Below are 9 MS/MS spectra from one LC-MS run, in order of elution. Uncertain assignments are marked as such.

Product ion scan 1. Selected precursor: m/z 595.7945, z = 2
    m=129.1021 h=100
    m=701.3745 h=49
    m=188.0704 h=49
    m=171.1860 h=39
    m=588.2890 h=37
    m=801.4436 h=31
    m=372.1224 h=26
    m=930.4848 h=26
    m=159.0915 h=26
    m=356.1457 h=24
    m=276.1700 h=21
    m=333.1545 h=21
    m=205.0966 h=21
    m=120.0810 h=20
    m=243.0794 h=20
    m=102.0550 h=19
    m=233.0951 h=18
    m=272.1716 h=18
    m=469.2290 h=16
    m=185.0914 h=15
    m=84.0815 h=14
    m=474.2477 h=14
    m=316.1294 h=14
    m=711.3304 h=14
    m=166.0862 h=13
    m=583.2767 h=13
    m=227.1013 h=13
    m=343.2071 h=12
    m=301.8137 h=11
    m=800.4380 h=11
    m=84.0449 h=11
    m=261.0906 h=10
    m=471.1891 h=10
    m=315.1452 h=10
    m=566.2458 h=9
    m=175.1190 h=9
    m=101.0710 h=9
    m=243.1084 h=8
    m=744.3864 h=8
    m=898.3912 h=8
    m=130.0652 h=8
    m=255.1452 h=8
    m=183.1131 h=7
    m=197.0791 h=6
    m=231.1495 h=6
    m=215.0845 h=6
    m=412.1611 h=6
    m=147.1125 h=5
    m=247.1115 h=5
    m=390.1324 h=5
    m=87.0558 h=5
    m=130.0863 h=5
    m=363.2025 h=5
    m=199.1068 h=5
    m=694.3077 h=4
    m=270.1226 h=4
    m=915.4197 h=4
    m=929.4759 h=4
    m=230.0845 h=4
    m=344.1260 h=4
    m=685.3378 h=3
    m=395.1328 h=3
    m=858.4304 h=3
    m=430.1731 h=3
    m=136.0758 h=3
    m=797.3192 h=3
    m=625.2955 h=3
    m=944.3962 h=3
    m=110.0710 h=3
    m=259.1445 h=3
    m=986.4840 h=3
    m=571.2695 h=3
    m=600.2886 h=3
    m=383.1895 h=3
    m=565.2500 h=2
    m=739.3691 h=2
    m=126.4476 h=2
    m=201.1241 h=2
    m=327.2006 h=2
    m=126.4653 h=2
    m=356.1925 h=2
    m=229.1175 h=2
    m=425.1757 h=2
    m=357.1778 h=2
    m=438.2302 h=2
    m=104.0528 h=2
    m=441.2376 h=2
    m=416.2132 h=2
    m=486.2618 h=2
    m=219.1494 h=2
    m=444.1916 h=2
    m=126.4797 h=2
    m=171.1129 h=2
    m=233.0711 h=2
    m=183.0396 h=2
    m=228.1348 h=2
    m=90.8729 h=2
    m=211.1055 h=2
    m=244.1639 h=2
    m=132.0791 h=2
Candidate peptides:
  EMEVLNMAPR at M+1, 90%
Modified residues: none
Share of listed intensity explained: 35%
Backbone bonds with an ion: 8 of 9
Protein: TAP42 protein (SMACR_00948, A0A8S8ZRS1)
Annotated peaks: y6 701.3745 | y5 588.2890 | y7 13C 801.4436 | b3-18 372.1224 | y8 13C 930.4848 | b2-18 243.0794 | a1 102.0550 | a2 233.0951 | y2 272.1716 | y4 474.2477 | y3 343.2071 | y7 800.4380 | immonium E-18 84.0449 | b2 261.0906 | b4-18 471.1891 | y1 175.1190 | y2-17 255.1452 | b3 390.1324 | immonium N 87.0558 | y8 929.4759 | y5-17 571.2695 | internal VLN 327.2006 | immonium M 104.0528

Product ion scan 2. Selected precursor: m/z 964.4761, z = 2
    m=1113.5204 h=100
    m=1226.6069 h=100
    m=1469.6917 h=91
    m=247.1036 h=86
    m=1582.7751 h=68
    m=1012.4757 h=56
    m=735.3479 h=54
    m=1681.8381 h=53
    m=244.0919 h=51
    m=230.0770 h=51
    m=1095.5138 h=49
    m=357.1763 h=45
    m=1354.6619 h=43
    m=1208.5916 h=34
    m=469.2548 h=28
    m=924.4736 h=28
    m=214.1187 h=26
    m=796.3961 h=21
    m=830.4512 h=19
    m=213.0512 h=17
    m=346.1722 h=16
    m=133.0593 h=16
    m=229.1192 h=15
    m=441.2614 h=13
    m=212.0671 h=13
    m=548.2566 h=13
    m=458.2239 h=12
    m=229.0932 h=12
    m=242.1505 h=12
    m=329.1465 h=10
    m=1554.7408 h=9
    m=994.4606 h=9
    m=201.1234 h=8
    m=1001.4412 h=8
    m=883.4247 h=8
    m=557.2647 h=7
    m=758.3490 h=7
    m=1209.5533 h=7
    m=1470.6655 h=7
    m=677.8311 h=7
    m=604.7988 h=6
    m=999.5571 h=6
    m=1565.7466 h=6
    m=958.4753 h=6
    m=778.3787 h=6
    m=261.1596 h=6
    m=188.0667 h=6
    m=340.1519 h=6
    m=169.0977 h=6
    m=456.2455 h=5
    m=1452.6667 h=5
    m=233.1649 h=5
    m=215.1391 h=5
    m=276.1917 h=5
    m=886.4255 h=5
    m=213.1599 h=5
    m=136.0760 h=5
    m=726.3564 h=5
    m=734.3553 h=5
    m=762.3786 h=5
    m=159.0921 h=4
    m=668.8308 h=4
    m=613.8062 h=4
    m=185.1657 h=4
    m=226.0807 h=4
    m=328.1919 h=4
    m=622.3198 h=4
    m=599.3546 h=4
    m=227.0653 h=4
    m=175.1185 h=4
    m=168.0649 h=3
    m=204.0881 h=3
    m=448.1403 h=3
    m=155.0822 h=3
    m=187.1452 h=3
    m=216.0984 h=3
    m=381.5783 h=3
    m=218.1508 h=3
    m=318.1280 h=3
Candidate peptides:
  FLAHPTESETLQDLVNN, 99%
Modified residues: none
Share of listed intensity explained: 84%
Backbone bonds with an ion: 12 of 16
Protein: Glycolipid transfer protein domain-containing protein (SMACR_01205, A0A8S8ZVZ2)
Annotated peaks: b10 1113.5204 | b11 1226.6069 | b13 1469.6917 | y2 247.1036 | b14 1582.7751 | b9 1012.4757 | b13^2 735.3479 | b15 1681.8381 | internal QD 244.0919 | y2-17 230.0770 | b10-18 1095.5138 | internal LQD 357.1763 | b12 1354.6619 | b11-18 1208.5916 | b4 469.2548 | internal VN 214.1187 | b7 796.3961 | y3 346.1722 | y1 133.0593 | internal DL 229.1192 | a4 441.2614 | b10-18^2 548.2566 | internal TLQD 458.2239 | y2-18 229.0932 | internal LQ 242.1505 | y3-17 329.1465 | b9-18 994.4606 | internal DL-28 201.1234 | b8 883.4247 | b10^2 557.2647 | b12^2 677.8311 | b11-18^2 604.7988 | b14-17 1565.7466 | b2 261.1596 | internal QDLV 456.2455 | b13-17 1452.6667 | a2 233.1649 | internal TL 215.1391 | internal LV 213.1599 | b12-18^2 668.8308 | b11^2 613.8062 | internal LV-28 185.1657 | internal TL-28 187.1452 | internal QD-28 216.0984 | internal TES 318.1280

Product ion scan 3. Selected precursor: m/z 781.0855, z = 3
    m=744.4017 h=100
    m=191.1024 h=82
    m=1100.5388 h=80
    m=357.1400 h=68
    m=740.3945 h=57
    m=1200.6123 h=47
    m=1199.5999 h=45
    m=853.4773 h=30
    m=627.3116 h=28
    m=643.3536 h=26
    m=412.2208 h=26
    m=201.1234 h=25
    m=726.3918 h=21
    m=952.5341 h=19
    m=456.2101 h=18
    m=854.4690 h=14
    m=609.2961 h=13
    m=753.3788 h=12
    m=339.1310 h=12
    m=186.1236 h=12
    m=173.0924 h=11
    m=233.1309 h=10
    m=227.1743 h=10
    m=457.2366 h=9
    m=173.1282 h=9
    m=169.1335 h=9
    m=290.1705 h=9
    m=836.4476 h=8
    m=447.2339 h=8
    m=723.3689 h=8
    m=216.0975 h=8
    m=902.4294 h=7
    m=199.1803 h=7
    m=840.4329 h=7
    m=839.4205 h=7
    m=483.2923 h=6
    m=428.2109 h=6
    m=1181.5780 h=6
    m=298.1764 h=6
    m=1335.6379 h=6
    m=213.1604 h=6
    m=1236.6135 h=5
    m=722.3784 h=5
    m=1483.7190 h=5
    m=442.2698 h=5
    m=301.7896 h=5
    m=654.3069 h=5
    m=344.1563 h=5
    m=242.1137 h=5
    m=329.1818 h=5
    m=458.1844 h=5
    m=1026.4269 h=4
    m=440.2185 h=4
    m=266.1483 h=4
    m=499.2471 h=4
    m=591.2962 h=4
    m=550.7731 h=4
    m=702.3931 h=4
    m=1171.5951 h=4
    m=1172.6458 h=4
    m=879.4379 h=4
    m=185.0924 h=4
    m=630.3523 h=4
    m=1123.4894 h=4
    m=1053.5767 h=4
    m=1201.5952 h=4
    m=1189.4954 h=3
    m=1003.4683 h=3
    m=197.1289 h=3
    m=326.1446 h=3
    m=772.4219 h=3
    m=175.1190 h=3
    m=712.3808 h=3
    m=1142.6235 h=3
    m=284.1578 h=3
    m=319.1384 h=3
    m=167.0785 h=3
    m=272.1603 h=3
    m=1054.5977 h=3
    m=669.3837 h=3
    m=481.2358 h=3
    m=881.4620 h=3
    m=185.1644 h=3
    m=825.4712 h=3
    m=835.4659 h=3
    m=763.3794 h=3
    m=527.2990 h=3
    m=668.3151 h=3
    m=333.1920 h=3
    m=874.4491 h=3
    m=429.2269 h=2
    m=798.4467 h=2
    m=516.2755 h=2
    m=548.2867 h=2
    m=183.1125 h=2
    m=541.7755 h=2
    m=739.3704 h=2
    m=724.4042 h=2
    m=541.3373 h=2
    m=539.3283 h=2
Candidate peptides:
  GGFGKPVTPGSDVPSVQSQIIVTA, 90%
Modified residues: none
Share of listed intensity explained: 66%
Backbone bonds with an ion: 8 of 23
Protein: Uncharacterized protein (SMACR_09397, A0A8S8ZFY6)
Annotated peaks: b8 744.4017 | y2 191.1024 | b12 1100.5388 | internal PGSD 357.1400 | b13 13C 1200.6123 | b13 1199.5999 | internal PSVQSQ 627.3116 | b7 643.3536 | b9-18^2 412.2208 | internal VT 201.1234 | b8-18 726.3918 | internal PGSDV 456.2101 | internal GK 186.1236 | y2-18 173.0924 | internal II 227.1743 | internal QSQI 457.2366 | internal VT-28 173.1282 | internal PV-28 169.1335 | y3 290.1705 | b5 447.2339 | internal QS 216.0975 | internal II-28 199.1803 | internal PVT 298.1764 | internal IV 213.1604 | internal QSQ 344.1563 | internal PGS 242.1137 | internal SQI 329.1818 | internal VPS-18 266.1483 | internal PSVQS 499.2471 | b13-18^2 591.2962 | b12^2 550.7731 | internal PS 185.0924 | internal PV 197.1289 | internal QSQ-18 326.1446 | internal VPS 284.1578 | b4 319.1384 | y3-18 272.1603 | internal IV-28 185.1644 | internal FGK 333.1920 | b5-18 429.2269 | internal VT-18 183.1125

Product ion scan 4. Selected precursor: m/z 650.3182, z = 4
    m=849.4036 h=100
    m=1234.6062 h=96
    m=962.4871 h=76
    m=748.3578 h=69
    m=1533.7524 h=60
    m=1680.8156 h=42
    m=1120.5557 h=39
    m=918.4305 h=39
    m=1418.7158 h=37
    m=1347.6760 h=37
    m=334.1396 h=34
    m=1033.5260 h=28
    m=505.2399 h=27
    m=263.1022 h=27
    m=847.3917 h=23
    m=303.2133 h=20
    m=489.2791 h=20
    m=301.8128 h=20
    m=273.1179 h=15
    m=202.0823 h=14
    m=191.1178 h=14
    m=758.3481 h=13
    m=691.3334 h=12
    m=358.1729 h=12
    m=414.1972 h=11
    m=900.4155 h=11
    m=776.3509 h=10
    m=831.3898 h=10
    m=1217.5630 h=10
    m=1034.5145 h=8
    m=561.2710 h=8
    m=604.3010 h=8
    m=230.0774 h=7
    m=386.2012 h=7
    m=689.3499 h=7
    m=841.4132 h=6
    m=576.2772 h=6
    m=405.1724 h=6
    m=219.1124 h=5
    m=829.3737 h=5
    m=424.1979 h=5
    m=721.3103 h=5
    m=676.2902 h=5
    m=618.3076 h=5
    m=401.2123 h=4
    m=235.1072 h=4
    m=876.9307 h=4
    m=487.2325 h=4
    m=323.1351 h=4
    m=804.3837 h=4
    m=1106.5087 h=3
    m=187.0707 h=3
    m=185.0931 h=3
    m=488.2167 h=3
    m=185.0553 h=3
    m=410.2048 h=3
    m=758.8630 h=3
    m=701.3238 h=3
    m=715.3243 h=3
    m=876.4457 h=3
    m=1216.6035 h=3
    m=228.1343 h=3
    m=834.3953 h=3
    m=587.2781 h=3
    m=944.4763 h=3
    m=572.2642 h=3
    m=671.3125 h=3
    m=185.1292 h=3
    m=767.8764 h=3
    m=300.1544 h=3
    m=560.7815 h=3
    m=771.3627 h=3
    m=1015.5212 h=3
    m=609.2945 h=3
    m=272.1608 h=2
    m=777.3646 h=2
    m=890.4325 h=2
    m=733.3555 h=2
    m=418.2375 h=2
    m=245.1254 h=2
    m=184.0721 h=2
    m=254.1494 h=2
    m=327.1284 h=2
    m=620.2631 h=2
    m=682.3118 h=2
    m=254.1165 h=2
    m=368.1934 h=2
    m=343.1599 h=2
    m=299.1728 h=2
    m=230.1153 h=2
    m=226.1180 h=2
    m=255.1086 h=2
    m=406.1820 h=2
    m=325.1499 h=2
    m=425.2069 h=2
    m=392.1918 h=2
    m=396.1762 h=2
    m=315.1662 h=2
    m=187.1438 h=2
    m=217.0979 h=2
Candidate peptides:
  NN(+0.98)KFPSSAAFDAINSALTGSDADRK, 55%
  N(+0.98)NKFPSSAAFDAINSALTGSDADRK, 45%
Protein: SCP2 domain-containing protein (SMACR_06565, A0A8S8ZZZ9)
Annotated peaks (best match): y8 849.4036 | y12 1234.6062 | y9 962.4871 | y7 748.3578 | y15 1533.7524 | y16 1680.8156 | y11 1120.5557 | b9 918.4305 | y14 1418.7158 | y13 1347.6760 | internal AFD 334.1396 | y10 1033.5260 | b4 505.2399 | internal FD 263.1022 | b8 847.3917 | y2 303.2133 | y4 489.2791 | internal NSA 273.1179 | a2 202.0823 | internal AF-28 191.1178 | b7-18 758.3481 | y6 691.3334 | b3 358.1729 | internal DAIN 414.1972 | b9-18 900.4155 | b7 776.3509 | y8-18 831.3898 | y12-17 1217.5630 | y5 604.3010 | b2 230.0774 | internal AINS 386.2012 | internal AF 219.1124 | b8-18 829.3737 | b8^2 424.1979 | y3-17 401.2123 | internal FD-28 235.1072 | b4-18 487.2325 | internal DA 187.0707 | internal PS 185.0931 | b4-17 488.2167 | y15-17^2 758.8630 | y17^2 876.4457 | y12-18 1216.6035 | internal IN 228.1343 | y5-17 587.2781 | y9-18 944.4763 | b6-18 671.3125 | internal AI 185.1292 | internal DAI 300.1544 | y11^2 560.7815 | y10-18 1015.5212 | y12-17^2 609.2945 | internal SAL 272.1608 | a9 890.4325 | y3 418.2375 | internal SAL-18 254.1494 | internal PSSA 343.1599 | internal AIN 299.1728 | internal SAA 230.1153 | internal NSA-18 255.1086 | y8^2 425.2069 | internal INS 315.1662

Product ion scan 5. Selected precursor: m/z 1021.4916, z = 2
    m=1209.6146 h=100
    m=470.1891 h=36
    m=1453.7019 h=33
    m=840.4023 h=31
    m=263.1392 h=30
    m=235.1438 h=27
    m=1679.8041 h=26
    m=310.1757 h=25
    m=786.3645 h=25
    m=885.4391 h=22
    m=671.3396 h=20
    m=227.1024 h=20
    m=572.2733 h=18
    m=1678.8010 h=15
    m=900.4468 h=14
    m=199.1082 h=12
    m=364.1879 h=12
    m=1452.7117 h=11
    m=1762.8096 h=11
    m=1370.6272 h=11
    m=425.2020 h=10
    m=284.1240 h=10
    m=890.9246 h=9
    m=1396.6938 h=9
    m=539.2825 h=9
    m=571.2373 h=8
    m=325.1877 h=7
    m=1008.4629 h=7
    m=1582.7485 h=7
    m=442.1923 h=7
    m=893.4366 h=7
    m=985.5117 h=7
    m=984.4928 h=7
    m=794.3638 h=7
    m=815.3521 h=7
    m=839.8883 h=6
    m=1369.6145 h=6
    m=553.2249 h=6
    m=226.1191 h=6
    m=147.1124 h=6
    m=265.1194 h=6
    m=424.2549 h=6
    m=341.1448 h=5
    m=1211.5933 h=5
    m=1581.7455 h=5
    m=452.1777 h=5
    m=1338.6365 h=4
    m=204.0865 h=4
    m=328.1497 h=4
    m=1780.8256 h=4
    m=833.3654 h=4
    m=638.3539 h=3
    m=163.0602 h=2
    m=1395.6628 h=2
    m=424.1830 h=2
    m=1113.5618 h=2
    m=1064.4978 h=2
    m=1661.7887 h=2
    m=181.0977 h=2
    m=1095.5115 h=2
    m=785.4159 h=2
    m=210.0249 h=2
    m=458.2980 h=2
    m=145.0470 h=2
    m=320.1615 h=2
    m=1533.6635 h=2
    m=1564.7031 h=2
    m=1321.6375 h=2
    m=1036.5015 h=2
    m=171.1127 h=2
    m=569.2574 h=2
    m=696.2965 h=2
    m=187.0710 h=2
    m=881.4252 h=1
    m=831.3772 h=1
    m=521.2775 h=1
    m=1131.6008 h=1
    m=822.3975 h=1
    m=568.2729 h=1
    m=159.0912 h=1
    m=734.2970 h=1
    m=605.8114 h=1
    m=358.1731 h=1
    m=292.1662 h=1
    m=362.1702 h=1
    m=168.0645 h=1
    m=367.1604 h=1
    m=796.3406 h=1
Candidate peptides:
  VYTPEGGEPQVVDVFDYK, 99%
Modified residues: none
Share of listed intensity explained: 76%
Backbone bonds with an ion: 15 of 17
Protein: Isocitrate dehydrogenase [NADP] (SMACR_06282, A0A8S8ZWI8)
Annotated peaks: y10 1209.6146 | internal PEGGE 470.1891 | b14-17 1453.7019 | b2 263.1392 | a2 235.1438 | y15 13C 1679.8041 | y2 310.1757 | y6 786.3645 | y7 885.4391 | y5 671.3396 | internal PE 227.1024 | y4 572.2733 | y15 1678.8010 | internal TP 199.1082 | b3 364.1879 | y13 1452.7117 | y16-17 1762.8096 | y3 425.2020 | internal PEG 284.1240 | internal PQVVD 539.2825 | internal PQV 325.1877 | y14 13C 1582.7485 | y8 984.4928 | b8-18 815.3521 | y15^2 839.8883 | internal PQ 226.1191 | y1 147.1124 | internal YT 265.1194 | internal PQVV 424.2549 | internal PEGG 341.1448 | y14 1581.7455 | y11 1338.6365 | internal TPE 328.1497 | b8 833.3654 | internal PQVVDV 638.3539 | y12 1395.6628 | y15-17 1661.7887 | internal TP-18 181.0977 | y14-17 1564.7031 | y11-17 1321.6375 | internal TP-28 171.1127 | internal EG 187.0710 | y16-18^2 881.4252 | y15-17^2 831.3772 | y2-18 292.1662 | internal YTP 362.1702

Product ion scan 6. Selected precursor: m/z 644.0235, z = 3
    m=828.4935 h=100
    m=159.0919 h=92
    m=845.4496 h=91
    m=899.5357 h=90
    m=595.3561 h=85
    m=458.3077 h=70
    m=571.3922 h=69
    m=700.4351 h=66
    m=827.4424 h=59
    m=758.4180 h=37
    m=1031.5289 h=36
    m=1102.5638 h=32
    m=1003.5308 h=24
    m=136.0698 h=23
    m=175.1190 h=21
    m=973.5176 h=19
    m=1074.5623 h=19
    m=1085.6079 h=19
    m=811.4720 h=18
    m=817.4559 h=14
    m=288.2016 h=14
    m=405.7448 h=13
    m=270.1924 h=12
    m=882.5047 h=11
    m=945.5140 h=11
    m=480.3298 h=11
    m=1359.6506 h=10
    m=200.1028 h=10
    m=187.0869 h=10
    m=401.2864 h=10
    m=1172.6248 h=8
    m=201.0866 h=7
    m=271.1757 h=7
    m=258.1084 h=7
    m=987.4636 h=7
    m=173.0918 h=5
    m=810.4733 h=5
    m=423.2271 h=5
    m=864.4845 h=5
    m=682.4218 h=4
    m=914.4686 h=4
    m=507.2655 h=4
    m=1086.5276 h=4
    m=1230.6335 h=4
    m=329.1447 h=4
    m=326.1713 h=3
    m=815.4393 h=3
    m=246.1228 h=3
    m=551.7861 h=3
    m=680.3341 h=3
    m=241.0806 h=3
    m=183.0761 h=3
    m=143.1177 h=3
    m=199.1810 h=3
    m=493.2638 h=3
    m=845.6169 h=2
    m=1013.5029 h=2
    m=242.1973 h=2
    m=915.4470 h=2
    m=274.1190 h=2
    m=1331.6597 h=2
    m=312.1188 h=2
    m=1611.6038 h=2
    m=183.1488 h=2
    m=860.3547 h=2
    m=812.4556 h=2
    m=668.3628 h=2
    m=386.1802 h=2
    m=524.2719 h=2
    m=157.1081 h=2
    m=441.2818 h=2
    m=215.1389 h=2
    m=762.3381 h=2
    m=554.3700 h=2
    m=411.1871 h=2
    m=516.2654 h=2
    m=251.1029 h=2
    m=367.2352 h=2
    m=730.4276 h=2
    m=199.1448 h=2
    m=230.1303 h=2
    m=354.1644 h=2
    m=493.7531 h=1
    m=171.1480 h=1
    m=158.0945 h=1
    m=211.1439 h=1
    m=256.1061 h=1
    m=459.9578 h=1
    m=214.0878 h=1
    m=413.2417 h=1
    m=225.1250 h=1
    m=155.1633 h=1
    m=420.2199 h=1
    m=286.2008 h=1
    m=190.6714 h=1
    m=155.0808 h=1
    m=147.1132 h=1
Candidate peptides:
  AKKAGKPFEQW(+15.99)NGALLR, 30%
Annotated peaks: b8 828.4935 | immonium W 159.0919 | y7 845.4496 | y9 1102.5638 | y1 175.1190 | y8 973.5176 | b10 1085.6079 | b8-17 811.4720 | y2 288.2016 | b8-18^2 405.7448 | y2-18 270.1924 | y3 401.2864 | y2-17 271.1757 | y7^2 423.2271 | y9^2 551.7861 | y1-18 157.1081 | y1-17 158.0945

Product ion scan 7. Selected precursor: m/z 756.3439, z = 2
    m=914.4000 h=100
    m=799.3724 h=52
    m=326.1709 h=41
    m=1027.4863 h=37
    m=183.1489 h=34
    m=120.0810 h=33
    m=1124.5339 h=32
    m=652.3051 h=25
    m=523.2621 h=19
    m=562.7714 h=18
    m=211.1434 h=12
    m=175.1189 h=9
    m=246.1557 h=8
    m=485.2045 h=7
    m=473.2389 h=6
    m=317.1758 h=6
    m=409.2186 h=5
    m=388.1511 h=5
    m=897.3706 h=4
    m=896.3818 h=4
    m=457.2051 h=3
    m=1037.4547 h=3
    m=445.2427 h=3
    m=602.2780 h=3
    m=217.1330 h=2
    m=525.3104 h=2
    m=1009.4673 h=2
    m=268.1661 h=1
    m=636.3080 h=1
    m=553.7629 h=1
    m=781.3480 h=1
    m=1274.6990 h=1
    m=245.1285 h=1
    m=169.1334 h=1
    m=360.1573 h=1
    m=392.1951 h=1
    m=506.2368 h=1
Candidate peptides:
  (-18.01)-EEFPLDFENYAR, 75%
Annotated peaks: y7 914.4000 | y6 799.3724 | internal PLD 326.1709 | y8 1027.4863 | internal PL-28 183.1489 | immonium F 120.0810 | y9 1124.5339 | y5 652.3051 | y4 523.2621 | y9^2 562.7714 | internal PL 211.1434 | y1 175.1189 | y2 246.1557 | b4 485.2045 | internal FPLD 473.2389 | y3 409.2186 | b3 388.1511 | y7-17 897.3706 | y7-18 896.3818 | a4 457.2051 | internal PLDFE 602.2780 | internal FP-28 217.1330 | y8-18 1009.4673 | y10^2 636.3080 | y9-18^2 553.7629 | internal FP 245.1285 | a3 360.1573 | y3-17 392.1951 | y4-17 506.2368

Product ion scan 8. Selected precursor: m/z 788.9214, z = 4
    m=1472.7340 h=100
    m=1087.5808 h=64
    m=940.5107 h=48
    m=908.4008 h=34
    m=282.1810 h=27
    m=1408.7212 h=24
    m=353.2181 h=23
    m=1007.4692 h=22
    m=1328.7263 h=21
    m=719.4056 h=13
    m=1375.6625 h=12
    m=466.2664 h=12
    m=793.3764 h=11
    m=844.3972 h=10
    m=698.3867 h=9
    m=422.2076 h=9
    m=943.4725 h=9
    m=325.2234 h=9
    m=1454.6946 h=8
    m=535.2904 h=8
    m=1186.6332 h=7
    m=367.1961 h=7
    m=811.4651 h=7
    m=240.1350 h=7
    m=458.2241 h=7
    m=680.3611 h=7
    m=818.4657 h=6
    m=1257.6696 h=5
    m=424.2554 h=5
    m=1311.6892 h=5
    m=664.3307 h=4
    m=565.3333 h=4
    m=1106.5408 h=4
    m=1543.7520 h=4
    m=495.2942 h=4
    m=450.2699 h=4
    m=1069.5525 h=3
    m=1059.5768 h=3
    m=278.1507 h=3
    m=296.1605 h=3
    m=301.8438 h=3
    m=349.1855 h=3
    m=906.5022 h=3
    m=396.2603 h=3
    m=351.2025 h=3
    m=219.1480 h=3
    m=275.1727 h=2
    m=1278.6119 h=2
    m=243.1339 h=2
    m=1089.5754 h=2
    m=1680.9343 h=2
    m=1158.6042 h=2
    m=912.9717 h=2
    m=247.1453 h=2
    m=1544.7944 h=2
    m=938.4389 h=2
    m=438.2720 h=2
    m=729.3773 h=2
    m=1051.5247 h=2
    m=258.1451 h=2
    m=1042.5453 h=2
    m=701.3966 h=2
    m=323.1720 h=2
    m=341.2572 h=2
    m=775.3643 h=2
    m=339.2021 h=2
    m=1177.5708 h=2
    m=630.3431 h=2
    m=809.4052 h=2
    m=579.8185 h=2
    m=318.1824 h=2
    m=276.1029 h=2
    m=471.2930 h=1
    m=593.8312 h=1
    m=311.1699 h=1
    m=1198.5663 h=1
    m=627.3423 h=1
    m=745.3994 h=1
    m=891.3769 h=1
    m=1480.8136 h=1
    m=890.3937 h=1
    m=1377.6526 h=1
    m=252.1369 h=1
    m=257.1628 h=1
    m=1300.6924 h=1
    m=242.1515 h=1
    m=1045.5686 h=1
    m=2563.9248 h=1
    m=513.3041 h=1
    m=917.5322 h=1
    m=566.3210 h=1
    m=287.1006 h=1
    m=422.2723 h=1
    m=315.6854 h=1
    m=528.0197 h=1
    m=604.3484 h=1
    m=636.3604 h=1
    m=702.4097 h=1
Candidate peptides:
  KLVGN(+0.98)NALEFVAAPALAPPTAVVDEELM(+15.99)QK, 85%
  KLVGNN(+0.98)ALEFVAAPALAPPTAVVDEELM(+15.99)QK, 10%
Modified residues: deamidation on N5 and oxidation on M28
Share of listed intensity explained: 85%
Backbone bonds with an ion: 23 of 29
Annotated peaks (best match): y13 1472.7340 | b10 1087.5808 | b9 940.5107 | y7 908.4008 | internal PAL 282.1810 | b14-17 1408.7212 | internal APAL 353.2181 | y8 1007.4692 | b13 1328.7263 | y12 1375.6625 | internal PPTAV 466.2664 | y6 793.3764 | b7 698.3867 | y3 422.2076 | y8-64 943.4725 | y13-18 1454.6946 | y4 535.2904 | b11 1186.6332 | internal APPT 367.1961 | b8 811.4651 | internal AAP 240.1350 | b7-18 680.3611 | b12 1257.6696 | b13-17 1311.6892 | y5 664.3307 | internal PPTAVV 565.3333 | y9 1106.5408 | y14 1543.7520 | b5-18 495.2942 | internal PALAP 450.2699 | b10-18 1069.5525 | a10 1059.5768 | internal PPT-18 278.1507 | internal PPT 296.1605 | internal FV-28 219.1480 | y2 275.1727 | y11 1278.6119 | internal LE 243.1339 | b17 1680.9343 | y17^2 912.9717 | internal FV 247.1453 | y6-64 729.3773 | y2-17 258.1451 | y9-64 1042.5453 | b3 341.2572 | y6-18 775.3643 | internal VAAP 339.2021 | y10 1177.5708 | internal FVA 318.1824 | internal M(+15.99)Q 276.1029 | y4-64 471.2930 | b11^2 593.8312 | internal AAPA 311.1699 | b6 627.3423 | y7-17 891.3769 | y7-18 890.3937 | y2-18 257.1628 | b26-18^2 1300.6924 | internal VAA 242.1515 | b5 513.3041 | internal GN(+0.98)N 287.1006

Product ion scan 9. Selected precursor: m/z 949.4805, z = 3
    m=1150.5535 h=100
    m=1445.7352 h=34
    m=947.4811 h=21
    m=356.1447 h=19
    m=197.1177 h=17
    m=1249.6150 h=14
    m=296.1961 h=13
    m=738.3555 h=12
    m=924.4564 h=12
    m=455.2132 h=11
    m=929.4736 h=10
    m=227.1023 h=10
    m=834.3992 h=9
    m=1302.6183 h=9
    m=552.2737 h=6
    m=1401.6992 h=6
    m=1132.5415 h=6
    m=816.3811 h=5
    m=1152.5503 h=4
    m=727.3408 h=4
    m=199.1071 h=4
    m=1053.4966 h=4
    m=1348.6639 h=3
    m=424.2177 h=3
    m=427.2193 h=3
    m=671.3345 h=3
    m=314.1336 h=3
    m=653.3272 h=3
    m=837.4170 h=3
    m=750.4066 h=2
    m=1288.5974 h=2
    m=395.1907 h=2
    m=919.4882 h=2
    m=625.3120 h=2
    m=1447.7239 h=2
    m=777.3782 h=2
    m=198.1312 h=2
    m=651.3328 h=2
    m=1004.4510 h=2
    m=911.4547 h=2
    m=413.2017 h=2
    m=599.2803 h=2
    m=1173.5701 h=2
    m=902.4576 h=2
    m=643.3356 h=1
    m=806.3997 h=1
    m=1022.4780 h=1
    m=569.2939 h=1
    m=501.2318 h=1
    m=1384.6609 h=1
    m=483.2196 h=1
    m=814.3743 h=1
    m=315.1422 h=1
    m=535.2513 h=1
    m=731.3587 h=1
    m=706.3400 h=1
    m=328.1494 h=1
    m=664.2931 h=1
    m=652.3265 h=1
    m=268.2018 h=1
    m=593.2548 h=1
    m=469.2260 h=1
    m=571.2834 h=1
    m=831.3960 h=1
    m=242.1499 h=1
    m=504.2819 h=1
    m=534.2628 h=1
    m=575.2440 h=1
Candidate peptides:
  GLASDGGLYIPEEVPVVPESVWQSW(+3.99)K, 90%
Modified residues: oxidation to kynurenine on W25
Share of listed intensity explained: 84%
Backbone bonds with an ion: 16 of 25
Protein: Threonine synthase (SMACR_08873, A0A8S8ZFR0)
Annotated peaks: y9 1150.5535 | y12 1445.7352 | b10 947.4811 | internal PEE 356.1447 | y10 1249.6150 | internal VPV 296.1961 | y5 738.3555 | y7 924.4564 | internal PEEV 455.2132 | b10-18 929.4736 | internal PE 227.1023 | b9 834.3992 | b13 1302.6183 | y4 552.2737 | b14 1401.6992 | y9-18 1132.5415 | b9-18 816.3811 | internal PESVWQ 727.3408 | internal PE-28 199.1071 | y8 1053.4966 | y3 424.2177 | b8 671.3345 | internal PES 314.1336 | b8-18 653.3272 | y6 837.4170 | a10 919.4882 | y10^2 625.3120 | internal PEEVPV 651.3328 | internal VPES 413.2017 | internal PESVW 599.2803 | b12 1173.5701 | a8 643.3356 | a9 806.3997 | b6 501.2318 | b6-18 483.2196 | internal WQ 315.1422 | y4-17 535.2513 | internal IPEE 469.2260 | b3 242.1499 | y4-18 534.2628

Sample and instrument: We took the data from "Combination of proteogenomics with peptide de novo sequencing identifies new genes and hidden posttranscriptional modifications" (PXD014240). The origin of the sample is Sordaria macrospora. Experimental condition: strain: R19027 (wild type); genotype: wild type; genome: PRJNA391581; material: mycelium; time: 7 days; medium: BMM liquid medium; method: trypsin digestion, pH 8. Protein digestion was performed with trypsin.